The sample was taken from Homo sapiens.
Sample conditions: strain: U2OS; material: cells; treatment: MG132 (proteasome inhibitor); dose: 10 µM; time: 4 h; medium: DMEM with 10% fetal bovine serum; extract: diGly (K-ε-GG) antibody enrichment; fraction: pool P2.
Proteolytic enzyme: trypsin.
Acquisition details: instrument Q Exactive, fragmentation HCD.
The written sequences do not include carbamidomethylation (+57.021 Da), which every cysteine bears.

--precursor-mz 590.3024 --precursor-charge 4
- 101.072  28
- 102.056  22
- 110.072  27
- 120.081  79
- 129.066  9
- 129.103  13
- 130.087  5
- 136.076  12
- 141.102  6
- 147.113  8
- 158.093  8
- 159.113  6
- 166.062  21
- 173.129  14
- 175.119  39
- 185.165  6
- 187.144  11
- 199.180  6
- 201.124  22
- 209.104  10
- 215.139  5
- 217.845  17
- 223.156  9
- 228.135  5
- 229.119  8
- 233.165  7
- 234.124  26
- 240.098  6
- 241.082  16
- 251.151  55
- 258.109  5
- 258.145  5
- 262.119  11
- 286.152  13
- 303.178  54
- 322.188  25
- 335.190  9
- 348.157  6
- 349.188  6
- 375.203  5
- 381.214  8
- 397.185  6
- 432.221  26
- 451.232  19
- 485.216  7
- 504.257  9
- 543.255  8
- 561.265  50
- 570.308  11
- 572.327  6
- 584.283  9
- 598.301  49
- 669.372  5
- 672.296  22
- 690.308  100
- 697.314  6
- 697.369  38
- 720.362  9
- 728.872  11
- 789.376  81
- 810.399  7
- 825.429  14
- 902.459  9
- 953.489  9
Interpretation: IHAEFVQQK[GG]NFLVEEEQR
P(correct): 0.99
Molecular formula: C104H160N30O33; Mass error: +1.7 ppm; Backbone bonds with an ion: 14 of 17; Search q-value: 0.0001; Measured neutral mass: 2357.180 Da; Order not fixed by the main ion series: I1-H2, K9-F11
Explained peaks: 101.072 -> Q immonium, 102.056 -> E immonium, 110.072 -> H immonium, 120.081 -> F immonium, 158.093 -> y1-NH3, 175.119 -> y1, 201.124 -> internal VE-CO, 209.104 -> internal HA, 223.156 -> a2, 228.135 -> internal VQ, 229.119 -> internal VE, 234.124 -> internal NF-CO, 240.098 -> internal EQ-H2O, 251.151 -> b2, 258.109 -> internal EQ, 262.119 -> internal NF, 286.152 -> y2-NH3, 303.178 -> y2, 322.188 -> b3, 348.157 -> internal AEF, 349.188 -> b6²⁺, 375.203 -> internal FVQ, 432.221 -> y3, 451.232 -> b4, 485.216 -> internal HAEF, 504.257 -> internal K[GG]NF, 543.255 -> y4-H2O, 561.265 -> y4, 570.308 -> a5, 598.301 -> b5, 669.372 -> a6, 672.296 -> y5-H2O, 690.308 -> y5, 697.369 -> b6, 720.362 -> b11-NH3²⁺, 728.872 -> b11²⁺, 789.376 -> y6, 825.429 -> b7, 902.459 -> y7, 953.489 -> b8